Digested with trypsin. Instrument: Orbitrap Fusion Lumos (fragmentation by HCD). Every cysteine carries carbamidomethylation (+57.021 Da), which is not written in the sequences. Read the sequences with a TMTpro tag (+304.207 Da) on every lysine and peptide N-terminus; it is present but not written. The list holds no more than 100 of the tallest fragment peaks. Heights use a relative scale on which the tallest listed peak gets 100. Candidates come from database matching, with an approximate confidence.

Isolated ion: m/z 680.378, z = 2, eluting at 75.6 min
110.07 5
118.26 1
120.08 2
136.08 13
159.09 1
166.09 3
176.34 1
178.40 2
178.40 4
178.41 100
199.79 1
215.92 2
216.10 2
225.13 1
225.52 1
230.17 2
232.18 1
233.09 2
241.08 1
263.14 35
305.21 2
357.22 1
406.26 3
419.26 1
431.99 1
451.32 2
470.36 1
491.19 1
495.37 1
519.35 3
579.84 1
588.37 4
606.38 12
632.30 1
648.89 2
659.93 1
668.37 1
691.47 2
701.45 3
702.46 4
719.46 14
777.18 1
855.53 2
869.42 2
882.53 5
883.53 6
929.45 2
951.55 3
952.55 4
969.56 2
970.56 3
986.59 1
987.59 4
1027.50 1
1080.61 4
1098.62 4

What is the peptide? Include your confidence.
TLSLYSQPF - firm, 99%

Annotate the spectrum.
- 120.08: imm(F)
- 136.08: imm(Y)
- 166.09: y1
- 263.14: y2
- 305.21: whole tag
- 406.26: b1
- 519.35: b2
- 588.37: b3-18
- 606.38: b3
- 691.47: a4
- 701.45: b4-18
- 719.46: b4
- 882.53: b5
- 951.55: b6-18
- 969.56: b6